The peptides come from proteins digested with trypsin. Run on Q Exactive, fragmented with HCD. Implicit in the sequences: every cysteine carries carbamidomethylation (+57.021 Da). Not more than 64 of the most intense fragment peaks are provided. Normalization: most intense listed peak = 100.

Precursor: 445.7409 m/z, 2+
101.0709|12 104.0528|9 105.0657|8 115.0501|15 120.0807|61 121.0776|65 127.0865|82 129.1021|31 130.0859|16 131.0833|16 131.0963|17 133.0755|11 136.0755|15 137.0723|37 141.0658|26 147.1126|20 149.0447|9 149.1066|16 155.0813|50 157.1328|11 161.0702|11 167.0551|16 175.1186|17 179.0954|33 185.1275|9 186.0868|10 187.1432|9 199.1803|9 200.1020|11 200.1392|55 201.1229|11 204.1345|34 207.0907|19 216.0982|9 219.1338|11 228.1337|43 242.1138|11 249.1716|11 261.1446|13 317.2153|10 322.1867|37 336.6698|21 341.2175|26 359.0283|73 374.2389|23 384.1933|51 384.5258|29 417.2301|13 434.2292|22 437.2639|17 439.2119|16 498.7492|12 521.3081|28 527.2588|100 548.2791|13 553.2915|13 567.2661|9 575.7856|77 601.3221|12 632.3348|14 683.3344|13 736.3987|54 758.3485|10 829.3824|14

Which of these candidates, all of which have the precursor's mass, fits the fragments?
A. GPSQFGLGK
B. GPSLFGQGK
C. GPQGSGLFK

Answer: A (GPSQFGLGK). Per candidate, the matched b and y ions number 9 for A, 6 for B and 4 for C.

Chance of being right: 99%
Identified fragments:
101.0709: immonium Q
120.0807: immonium F
127.0865: a2
129.1021: y1-H2O
130.0859: y1-NH3
137.0723: b2-H2O
147.1126: y1
155.0813: b2
204.1345: y2
228.1337: GLG internal
242.1138: b3
317.2153: y3
374.2389: y4
417.2301: y8 2+
521.3081: y5
632.3348: y6-NH3
736.3987: y7